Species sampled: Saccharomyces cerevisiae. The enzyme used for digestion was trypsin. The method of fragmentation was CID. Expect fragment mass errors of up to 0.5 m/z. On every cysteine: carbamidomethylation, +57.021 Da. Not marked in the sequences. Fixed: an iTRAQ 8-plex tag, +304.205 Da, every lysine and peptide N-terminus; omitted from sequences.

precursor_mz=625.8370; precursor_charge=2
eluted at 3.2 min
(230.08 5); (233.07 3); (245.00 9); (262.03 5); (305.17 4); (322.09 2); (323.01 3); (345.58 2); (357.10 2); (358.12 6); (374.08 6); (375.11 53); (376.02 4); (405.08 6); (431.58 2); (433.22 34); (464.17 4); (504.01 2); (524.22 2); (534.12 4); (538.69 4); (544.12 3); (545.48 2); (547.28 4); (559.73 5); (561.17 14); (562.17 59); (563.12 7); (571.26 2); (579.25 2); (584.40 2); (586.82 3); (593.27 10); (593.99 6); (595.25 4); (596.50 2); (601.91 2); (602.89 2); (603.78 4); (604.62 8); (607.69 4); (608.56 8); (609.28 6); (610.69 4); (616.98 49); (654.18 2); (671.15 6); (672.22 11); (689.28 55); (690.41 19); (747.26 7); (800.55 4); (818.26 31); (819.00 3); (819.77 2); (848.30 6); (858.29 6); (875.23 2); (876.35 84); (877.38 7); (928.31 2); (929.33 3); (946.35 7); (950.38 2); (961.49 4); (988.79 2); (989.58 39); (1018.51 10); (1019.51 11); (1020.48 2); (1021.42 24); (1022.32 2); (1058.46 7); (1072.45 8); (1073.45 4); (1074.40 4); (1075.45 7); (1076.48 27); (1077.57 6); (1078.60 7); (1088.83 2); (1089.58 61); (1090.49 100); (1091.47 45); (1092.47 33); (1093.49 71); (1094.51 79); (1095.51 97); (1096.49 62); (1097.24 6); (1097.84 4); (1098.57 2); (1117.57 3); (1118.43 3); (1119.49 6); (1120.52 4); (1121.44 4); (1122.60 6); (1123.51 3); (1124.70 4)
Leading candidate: QEQGEISR
How sure: confident
Mods: only the fixed ones
Formula: C44[13C]7H87N16[15N]O19
Calculated monoisotopic mass: 1249.6569 Da
Share of listed intensity explained: 37%
Protein's organism: Saccharomyces cerevisiae
Precursor neutral mass: 1249.659 Da
Annotated peaks: b5 876.35; b2 562.17; y6 689.28; y3 375.11; prec-H2O 2+ 616.98; b6 989.58; b1 433.22; y7 818.26; b7 1076.48; y5 561.17; b3-H2O or y6-NH3 672.22; y2-NH3 245.00; b4 747.26; b7-H2O 1058.46; b5 iso1 877.38; b2 iso1 563.12; b7 iso1 1077.57; y3-NH3 358.12; b5-H2O 858.29; y2 262.03; y3 iso1 376.02